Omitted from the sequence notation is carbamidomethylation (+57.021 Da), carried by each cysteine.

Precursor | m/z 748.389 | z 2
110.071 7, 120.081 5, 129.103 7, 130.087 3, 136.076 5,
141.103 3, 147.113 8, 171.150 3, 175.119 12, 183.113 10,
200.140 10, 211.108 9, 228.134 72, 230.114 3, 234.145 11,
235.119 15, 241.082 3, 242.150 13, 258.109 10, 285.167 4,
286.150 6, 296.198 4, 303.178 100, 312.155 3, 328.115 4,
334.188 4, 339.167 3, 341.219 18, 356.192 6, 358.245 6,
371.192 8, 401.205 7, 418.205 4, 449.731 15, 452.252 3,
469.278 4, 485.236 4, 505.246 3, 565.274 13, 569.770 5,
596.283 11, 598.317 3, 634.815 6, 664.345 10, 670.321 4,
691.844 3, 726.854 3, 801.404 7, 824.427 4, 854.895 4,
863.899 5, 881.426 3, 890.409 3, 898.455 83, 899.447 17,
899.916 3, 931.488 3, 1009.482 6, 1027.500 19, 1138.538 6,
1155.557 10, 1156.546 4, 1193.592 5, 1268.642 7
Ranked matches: {"LNLQEPHVFDQR": "99%"}
Calculated mass: 1494.7579 Da
Bonds covered: 11 of 11
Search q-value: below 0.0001
Protein: Cytochrome b-c1 complex subunit 7 (CELE_T02H6.11, Q9N5E4)
Protein positions: 58-69
Protein's organism: Caenorhabditis elegans
Precursor neutral mass: 1494.763 Da
Peak labels: H immonium 110.07 | F immonium 120.08 | y1 175.12 | a2 200.14 | b2-NH3 211.11 | b2 228.13 | int(QE-CO) 230.11 | int(PH) 235.12 | int(LQ) 242.15 | int(QE) 258.11 | y2-H2O 285.17 | y2-NH3 286.15 | y2 303.18 | int(PHV) 334.19 | b3 341.22 | int(NLQ) 356.19 | int(LQE) 371.19 | y6 2+ 401.21 | y3 418.21 | y7 2+ 449.73 | b4-NH3 452.25 | b4 469.28 | int(NLQE) 485.24 | y8-H2O 2+ 505.25 | y4 565.27 | y9-NH3 2+ 569.77 | int(PHVFD) 596.28 | b5 598.32 | y5 664.35 | y11 2+ 691.84 | y6 801.40 | y7-NH3 881.43 | y7 898.46 | y8-H2O 1009.48 | y8 1027.50 | y9-NH3 1138.54 | y9 1155.56 | b10 1193.59 | y10 1268.64

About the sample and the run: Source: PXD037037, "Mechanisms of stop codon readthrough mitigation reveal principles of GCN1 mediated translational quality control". Species in the dataset: Caenorhabditis elegans and Homo sapiens. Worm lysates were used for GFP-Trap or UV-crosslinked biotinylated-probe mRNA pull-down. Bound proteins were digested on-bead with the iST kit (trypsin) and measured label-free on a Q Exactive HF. Protease: trypsin. Setup: Q Exactive HF, HCD.